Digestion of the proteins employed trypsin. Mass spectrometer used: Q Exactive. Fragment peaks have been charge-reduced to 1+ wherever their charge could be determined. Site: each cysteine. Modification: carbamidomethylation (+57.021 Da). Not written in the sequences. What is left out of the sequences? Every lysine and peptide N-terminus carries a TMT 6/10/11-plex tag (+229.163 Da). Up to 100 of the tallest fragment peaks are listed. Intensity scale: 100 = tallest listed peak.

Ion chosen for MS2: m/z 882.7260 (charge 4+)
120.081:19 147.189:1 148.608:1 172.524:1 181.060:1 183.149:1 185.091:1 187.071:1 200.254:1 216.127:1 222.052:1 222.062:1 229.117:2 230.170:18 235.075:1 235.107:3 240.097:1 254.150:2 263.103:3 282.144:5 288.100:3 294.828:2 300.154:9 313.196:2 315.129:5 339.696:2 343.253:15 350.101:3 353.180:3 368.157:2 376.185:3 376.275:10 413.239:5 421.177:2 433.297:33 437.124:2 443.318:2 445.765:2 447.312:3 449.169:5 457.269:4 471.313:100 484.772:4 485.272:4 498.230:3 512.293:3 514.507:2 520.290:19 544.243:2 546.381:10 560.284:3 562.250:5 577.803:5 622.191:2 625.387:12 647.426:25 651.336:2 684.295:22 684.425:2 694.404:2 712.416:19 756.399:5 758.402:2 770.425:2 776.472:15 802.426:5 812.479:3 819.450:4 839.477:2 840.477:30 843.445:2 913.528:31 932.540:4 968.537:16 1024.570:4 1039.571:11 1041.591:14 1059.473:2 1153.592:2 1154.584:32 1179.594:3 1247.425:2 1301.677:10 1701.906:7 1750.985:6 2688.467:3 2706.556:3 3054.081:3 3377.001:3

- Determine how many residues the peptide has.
  Its length is 28 residues.

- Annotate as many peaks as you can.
  * 120.081 = imm. F
* 187.071 = int(AD)
* 229.117 = int(LD)
* 230.170 = cleaved tag
* 235.075 = int(SM[Oxidation])
* 235.107 = int(DF-CO)
* 263.103 = int(DF)
* 300.154 = int(LDA)
* 315.129 = int(QAD)
* 343.253 = b_1
* 350.101 = int(SM[Oxidation]D)
* 368.157 = int(HET)
* 376.185 = int(DFL)
* 376.275 = y_1
* 413.239 = int(LDAL)
* 433.297 = y_2
* 443.318 = a_2
* 449.169 = int(VSM[Oxidation]D)
* 457.269 = y_6(2+)
* 471.313 = b_2
* 498.230 = int(PGSQQ)
* 512.293 = y_7-H2O(2+)
* 546.381 = y_3
* 625.387 = b_4
* 647.426 = y_4
* 684.425 = a_5
* 694.404 = b_5-H2O
* 712.416 = b_5
* 758.402 = y_11(2+)
* 776.472 = y_5
* 812.479 = a_6
* 840.477 = b_6
* 913.528 = y_6
* 968.537 = b_7
* 1024.570 = y_7-NH3
* 1039.571 = b_8
* 1041.591 = y_7
* 1301.677 = b_10
* 1701.906 = y_13
* 1750.985 = y_14-CH4SO

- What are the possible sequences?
    IQPGSQQADFLDALIVSM[Oxidation]DVIQHETIGK (99%)

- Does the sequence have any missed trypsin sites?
  Zero.

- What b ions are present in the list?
  b1, b2, b4, b5, b6, b7, b8 and b10.

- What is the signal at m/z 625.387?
  For m/z 625.387, the assignment is b_4: the first 4 residues (IQPG), charge 1+.